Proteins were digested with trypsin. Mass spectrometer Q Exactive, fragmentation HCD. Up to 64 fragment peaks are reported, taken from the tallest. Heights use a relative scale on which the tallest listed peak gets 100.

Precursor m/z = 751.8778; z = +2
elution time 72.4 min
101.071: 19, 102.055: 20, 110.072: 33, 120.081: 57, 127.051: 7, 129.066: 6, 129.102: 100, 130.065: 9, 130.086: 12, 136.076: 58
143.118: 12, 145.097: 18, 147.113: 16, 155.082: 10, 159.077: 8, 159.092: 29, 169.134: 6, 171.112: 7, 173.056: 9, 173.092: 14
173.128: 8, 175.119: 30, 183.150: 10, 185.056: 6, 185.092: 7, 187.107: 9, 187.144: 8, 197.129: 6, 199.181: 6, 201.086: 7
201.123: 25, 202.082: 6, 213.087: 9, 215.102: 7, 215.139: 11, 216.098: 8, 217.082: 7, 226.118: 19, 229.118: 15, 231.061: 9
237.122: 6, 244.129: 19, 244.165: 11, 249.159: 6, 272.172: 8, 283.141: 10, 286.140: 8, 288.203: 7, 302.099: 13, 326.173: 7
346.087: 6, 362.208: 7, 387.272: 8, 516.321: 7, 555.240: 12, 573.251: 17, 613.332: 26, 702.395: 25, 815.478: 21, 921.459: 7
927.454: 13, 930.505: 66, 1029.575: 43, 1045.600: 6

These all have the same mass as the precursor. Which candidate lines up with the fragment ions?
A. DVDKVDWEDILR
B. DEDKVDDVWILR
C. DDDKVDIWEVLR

Pick C, DDDKVDIWEVLR.

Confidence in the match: near certain, 99%
Peaks accounted for: imm. E (102.055), imm. W (159.092), y1 (175.119), b2 (231.061), y2 (288.203), b3 (346.087), y3 (387.272), b5-H2O (555.240), b5 (573.251), y5 (702.395), y6 (815.478), y7 (930.505), y8 (1029.575)